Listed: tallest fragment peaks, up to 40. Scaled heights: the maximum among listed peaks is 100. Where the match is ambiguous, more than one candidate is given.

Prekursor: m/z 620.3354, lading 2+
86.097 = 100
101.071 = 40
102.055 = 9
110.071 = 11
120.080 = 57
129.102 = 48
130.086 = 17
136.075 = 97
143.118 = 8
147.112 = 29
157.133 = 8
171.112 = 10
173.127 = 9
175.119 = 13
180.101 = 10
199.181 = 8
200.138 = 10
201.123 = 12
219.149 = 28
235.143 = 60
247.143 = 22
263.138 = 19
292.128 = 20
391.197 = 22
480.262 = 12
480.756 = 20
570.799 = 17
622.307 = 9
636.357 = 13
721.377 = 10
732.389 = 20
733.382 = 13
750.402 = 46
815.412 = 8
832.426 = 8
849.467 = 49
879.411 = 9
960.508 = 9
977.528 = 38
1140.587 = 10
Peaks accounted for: {"136.075": "imm Y", "235.143": "a2", "120.080": "imm F", "849.467": "y6", "129.102": "y1-18", "750.402": "y5", "101.071": "imm Q", "977.528": "y7", "147.112": "y1", "391.197": "b3", "292.128": "YQ internal", "480.756": "y7-17^2+", "263.138": "b2", "570.799": "y8^2+", "130.086": "y1-17", "733.382": "y5-17", "636.357": "y4", "1140.587": "y8", "960.508": "y7-17"}
Rank 1: VYQVNWFRK
Estimated confidence: very high, 99%
Elemental formula: C60H86N16O13
Explained intensity: 65%
Bonds covered: 6 of 8
Residues the ladder does not order: W6-R8

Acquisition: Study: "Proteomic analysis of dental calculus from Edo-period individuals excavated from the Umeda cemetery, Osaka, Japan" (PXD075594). Sample details: organism: Homo sapiens; material: dental calculus (archaeological). Enzyme used for proteolysis: trypsin. Fragmentation: HCD; instrument: Q Exactive Plus.